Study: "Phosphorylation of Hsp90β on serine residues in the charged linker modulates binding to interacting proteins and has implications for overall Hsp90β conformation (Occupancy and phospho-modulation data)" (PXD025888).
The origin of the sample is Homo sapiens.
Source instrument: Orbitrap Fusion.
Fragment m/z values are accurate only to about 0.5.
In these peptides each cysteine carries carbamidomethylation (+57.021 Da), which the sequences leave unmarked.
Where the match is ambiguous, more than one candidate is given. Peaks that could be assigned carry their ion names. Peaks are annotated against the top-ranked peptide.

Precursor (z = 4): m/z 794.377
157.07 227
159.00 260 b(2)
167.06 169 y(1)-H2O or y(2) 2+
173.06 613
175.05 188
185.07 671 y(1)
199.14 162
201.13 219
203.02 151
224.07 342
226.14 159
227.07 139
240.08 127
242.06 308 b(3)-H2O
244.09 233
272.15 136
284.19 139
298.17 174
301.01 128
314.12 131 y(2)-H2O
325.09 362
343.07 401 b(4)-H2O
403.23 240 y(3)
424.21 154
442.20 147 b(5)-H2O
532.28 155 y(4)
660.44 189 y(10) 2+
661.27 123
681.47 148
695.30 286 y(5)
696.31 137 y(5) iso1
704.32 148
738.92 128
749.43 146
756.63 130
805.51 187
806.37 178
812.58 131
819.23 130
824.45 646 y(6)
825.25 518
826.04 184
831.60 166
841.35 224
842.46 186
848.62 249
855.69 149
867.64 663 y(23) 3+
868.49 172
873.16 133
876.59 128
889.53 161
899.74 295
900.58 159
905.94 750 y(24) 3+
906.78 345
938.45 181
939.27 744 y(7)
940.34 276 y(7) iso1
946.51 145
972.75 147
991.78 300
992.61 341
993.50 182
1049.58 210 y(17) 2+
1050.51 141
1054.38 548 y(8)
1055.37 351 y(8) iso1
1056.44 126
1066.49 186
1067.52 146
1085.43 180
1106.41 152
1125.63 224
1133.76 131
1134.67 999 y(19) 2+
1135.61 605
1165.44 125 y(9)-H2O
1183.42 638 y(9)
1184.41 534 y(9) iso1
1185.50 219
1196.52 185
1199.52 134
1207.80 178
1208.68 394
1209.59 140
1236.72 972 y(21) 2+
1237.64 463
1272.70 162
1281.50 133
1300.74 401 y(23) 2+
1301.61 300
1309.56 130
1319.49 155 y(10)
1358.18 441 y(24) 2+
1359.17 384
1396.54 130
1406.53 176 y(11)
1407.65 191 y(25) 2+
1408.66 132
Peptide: GTTTVDGAGFGIDR[Label:13C(6)15N(4)]PAELSK[Label:13C(6)15N(2)]EDDEYEAFR[Label:13C(6)15N(4)] (prob. 99%)
Calculated mass: 3173.4784 Da; Explained intensity: 45%; Bonds covered: 17 of 28; Source protein: SURP and G-patch domain-containing protein 1 (SUGP1, Q8IWZ8); Organism: Homo sapiens; Measured neutral mass: 3173.479 Da; Stretches of unproven order: G1-T2, G7-A8, G9-F10, G11-I12, D13-L18, A27-F28